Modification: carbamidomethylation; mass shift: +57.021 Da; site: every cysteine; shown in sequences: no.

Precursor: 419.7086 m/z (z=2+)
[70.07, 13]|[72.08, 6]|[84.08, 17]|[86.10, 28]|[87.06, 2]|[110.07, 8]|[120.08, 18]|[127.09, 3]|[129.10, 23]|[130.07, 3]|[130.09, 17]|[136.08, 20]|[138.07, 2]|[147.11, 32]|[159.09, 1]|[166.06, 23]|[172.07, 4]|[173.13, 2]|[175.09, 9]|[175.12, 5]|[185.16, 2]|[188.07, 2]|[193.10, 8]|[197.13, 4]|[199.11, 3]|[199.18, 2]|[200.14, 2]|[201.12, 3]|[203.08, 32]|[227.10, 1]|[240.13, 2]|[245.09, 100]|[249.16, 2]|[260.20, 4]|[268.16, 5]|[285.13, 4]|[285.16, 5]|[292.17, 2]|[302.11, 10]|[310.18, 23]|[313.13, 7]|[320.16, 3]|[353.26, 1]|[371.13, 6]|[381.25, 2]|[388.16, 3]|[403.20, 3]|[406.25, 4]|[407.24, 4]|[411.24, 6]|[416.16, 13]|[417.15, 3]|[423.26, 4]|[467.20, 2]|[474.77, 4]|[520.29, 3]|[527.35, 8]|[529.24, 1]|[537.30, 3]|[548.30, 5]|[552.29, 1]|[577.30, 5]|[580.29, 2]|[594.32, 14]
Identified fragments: 245.09 (b2); 147.11 (y1); 86.10 (imm. L/I); 129.10 (y1-H2O); 310.18 (y2); 136.08 (imm. Y); 120.08 (imm. F); 84.08 (imm. K-NH3); 130.09 (y1-NH3); 594.32 (y5); 416.16 (b4); 302.11 (b3); 577.30 (y5-NH3); 285.16 (internal-GNL); 423.26 (y3); 172.07 (internal-GN); 537.30 (y4); 388.16 (a4); 292.17 (y2-H2O); 87.06 (imm. N); 529.24 (b5)
Candidate sequences:
- FN[-17.0265]GNLYK, probability 70%

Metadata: organism=Psylliodes chrysocephalus. Sample details: material: whole body, adult females (pool of 4). Proteins were digested with trypsin. Instrument used: Q Exactive. Fragmentation used: HCD.